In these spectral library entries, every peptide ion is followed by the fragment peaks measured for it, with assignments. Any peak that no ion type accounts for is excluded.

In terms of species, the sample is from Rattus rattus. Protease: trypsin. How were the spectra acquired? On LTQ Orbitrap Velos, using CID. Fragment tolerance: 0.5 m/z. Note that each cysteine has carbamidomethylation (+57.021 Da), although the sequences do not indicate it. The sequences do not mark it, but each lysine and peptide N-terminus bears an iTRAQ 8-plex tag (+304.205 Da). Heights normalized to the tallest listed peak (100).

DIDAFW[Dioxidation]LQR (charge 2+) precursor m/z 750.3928
[416.3, 8] <y3>
[420.4, 92] <b1>
[421.4, 7] <b1 iso1>
[533.4, 9] <b2>
[617.4, 41] <y4-17>
[618.4, 10] <y4-17 iso1>
[634.3, 9] <y4>
[648.4, 89] <b3>
[649.4, 30] <b3 iso1>
[719.5, 29] <b4>
[720.5, 6] <b4 iso1>
[781.4, 9] <y5>
[834.5, 8] <y6-18>
[852.6, 100] <y6>
[853.6, 51] <y6 iso1>
[967.5, 49] <y7>
[968.6, 17] <y7 iso1>
[1080.7, 68] <y8>
[1081.6, 30] <y8 iso1>
How sure: high

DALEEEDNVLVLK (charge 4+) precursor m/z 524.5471
[420.4, 11] <b1>
[451.4, 100] <y1>
[452.5, 12] <y1 iso1>
[491.3, 26] <b2>
[492.3, 3] <b2 iso1>
[564.4, 40] <y2>
[565.5, 8] <y2 iso1>
[604.4, 27] <b3>
[605.5, 5] <b3 iso1>
[663.6, 10] <y3>
[664.6, 3] <y3 iso1>
[716.9, 6] <b10^2>
[733.5, 10] <b4>
[734.6, 2] <b4 iso1>
[776.7, 2] <y4>
How sure: very high

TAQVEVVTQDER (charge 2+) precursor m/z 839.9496
[304.2, 53] <y2>
[406.3, 11] <b1>
[477.3, 14] <b2>
[587.3, 10] <b3-18>
[605.4, 32] <b3>
[606.4, 6] <b3 iso1>
[648.4, 17] <y5>
[676.5, 11] <a4>
[686.4, 7] <b4-18>
[704.6, 26] <b4>
[747.4, 27] <y6>
[748.6, 8] <y6 iso1>
[846.5, 19] <y7>
[847.5, 7] <y7 iso1>
[932.6, 27] <b6>
[933.7, 8] <b6 iso1>
[975.6, 46] <y8>
[976.5, 12] <y8 iso1>
[1031.5, 29] <b7>
[1032.6, 15] <b7 iso1>
[1074.5, 37] <y9>
[1075.5, 12] <y9 iso1>
[1184.7, 7] <y10-18>
[1202.6, 20] <y10>
[1203.7, 10] <y10 iso1>
[1273.8, 36] <y11>
[1274.7, 16] <y11 iso1>
[1357.7, 23] <b10-18>
[1375.7, 100] <b10>
[1376.7, 34] <b10 iso1>
How sure: very high